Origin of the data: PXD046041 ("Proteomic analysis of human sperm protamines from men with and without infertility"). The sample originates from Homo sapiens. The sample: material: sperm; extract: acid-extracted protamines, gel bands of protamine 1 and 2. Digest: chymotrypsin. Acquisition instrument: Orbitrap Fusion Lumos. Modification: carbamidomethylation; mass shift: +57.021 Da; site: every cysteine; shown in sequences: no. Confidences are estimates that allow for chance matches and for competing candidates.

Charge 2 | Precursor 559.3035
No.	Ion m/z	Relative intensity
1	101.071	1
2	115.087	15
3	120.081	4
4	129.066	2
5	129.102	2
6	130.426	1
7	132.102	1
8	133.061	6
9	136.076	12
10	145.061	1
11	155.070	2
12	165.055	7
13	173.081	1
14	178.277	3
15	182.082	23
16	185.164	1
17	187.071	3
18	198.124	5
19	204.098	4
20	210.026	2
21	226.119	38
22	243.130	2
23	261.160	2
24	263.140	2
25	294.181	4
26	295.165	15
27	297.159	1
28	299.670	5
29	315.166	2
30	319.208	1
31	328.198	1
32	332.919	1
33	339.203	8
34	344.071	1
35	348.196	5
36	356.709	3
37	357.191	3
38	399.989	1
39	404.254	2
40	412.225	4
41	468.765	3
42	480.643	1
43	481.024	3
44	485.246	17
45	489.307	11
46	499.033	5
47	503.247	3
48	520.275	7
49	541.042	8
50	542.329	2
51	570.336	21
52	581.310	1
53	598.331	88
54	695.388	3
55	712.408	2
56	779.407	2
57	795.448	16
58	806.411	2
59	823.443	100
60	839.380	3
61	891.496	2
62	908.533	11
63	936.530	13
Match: RAEQLPQIY - 99%
Formula: C50H80N14O15
Intensity explained: 78%
Bond coverage: 6 of 8
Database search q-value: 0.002
Protein match: Zona pellucida-binding protein 1 (ZPBP, Q9BS86)
Protein positions: 280-288
Protein's organism: Homo sapiens
Neutral mass: 1116.592 Da
Cleavage: one end was not made by the enzyme
Assignments: imm Q = 101.07; imm Y = 136.08; y1 = 182.08; PQ-CO internal = 198.12; PQ internal = 226.12; b4^2 = 243.13; y2 = 295.17; b5^2 = 299.67; QLP internal = 339.20; b6^2 = 348.20; b3 = 357.19; b7^2 = 412.23; b8^2 = 468.77; b4 = 485.25; y4-NH3 = 503.25; y4 = 520.28; a5 = 570.34; b5-NH3 = 581.31; b5 = 598.33; b6 = 695.39; a7 = 795.45; b7-NH3 = 806.41; b7 = 823.44; a8 = 908.53; b8 = 936.53